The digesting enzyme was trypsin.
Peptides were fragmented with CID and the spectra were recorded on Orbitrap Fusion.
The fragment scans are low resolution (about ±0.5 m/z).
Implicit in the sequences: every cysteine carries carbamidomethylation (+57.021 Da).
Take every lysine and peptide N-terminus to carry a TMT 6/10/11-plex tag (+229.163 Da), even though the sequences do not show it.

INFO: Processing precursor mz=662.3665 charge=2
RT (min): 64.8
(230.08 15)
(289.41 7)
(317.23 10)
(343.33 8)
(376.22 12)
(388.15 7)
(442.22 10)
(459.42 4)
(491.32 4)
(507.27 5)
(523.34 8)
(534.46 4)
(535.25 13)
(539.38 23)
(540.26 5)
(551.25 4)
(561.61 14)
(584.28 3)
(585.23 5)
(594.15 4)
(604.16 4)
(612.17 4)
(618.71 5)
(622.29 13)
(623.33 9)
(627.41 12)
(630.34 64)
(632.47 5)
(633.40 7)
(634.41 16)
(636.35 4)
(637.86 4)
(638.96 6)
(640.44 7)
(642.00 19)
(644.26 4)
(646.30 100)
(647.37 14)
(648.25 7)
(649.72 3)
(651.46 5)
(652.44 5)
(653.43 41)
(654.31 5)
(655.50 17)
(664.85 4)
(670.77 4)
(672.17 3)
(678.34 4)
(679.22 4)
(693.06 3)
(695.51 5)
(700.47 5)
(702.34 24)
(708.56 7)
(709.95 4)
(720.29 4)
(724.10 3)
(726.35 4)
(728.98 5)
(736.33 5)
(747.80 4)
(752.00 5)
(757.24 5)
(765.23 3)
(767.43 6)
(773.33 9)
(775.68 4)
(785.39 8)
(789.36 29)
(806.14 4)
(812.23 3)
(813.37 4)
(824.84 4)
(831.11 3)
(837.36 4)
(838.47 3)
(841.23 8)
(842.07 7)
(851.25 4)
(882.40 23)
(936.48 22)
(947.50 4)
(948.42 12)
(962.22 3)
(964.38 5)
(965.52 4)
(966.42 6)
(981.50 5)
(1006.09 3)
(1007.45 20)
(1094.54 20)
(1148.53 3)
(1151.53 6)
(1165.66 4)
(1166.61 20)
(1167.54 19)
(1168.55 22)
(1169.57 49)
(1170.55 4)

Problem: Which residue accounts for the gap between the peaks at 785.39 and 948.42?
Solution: The interval measures 163.03 and matches tyrosine (Y), residue mass 163.06.

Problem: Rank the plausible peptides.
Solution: SAFSYYK
Match probability: 90%

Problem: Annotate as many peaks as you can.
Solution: 376.22 = y1; 539.38 = y2; 702.34 = y3; 789.36 = y4; 936.48 = y5; 1007.45 = y6; 317.23 = b1; 388.15 = b2; 535.25 = b3; 622.29 = b4; 785.39 = b5; 948.42 = b6; 767.43 = b5-H2O; 507.27 = a3; 653.43 = p-H2O^2; 540.26 = y2 isotope

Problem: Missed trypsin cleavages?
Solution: Zero.

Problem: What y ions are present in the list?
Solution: y1, y2, y3, y4, y5 and y6.